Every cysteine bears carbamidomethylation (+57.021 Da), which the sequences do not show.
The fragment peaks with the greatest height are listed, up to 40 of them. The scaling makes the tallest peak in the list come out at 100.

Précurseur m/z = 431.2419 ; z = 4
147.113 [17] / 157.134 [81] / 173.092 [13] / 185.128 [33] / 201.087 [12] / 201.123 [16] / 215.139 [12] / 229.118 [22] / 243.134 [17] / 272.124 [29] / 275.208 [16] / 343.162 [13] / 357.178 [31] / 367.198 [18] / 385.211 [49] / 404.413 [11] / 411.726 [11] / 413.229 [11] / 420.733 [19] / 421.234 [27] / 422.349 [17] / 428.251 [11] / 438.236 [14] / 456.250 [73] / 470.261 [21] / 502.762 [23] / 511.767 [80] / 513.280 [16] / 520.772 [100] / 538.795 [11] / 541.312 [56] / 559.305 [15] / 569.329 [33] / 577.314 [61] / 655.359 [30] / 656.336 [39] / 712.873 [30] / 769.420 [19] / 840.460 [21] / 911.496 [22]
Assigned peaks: 147.113: y1, 157.134: a2, 173.092: int(EA-CO), 185.128: b2, 201.087: int(EA), 201.123: int(LD-CO), 215.139: int(IE-CO), 229.118: int(LD), 243.134: int(IE), 272.124: int(DGV), 275.208: y2, 385.211: y6(2+), 411.726: y7-H2O(2+), 420.733: y7(2+), 456.250: y8(2+), 470.261: b5, 511.767: y9-H2O(2+), 513.280: y14(3+), 520.772: y9(2+), 541.312: y4, 569.329: b6, 577.314: y10(2+), 655.359: y12(2+), 656.336: y5, 712.873: y13(2+), 769.420: y6, 840.460: y7, 911.496: y8
Peptide: AILDGVIEAAIDHEKK - 99%
Monoisotopic mass: 1720.9359 Da
Intensity explained: 82%
Precursor neutral mass: 1720.938 Da
Order taken from the database: A1-I2, H13-E14

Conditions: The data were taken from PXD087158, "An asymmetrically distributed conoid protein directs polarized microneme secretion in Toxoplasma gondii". The sample was sourced from Toxoplasma gondii ME49. Conditions of this sample: extract: streptavidin enrichment of biotinylated proteins, in-gel tryptic digest. Proteins were cut into peptides with trypsin.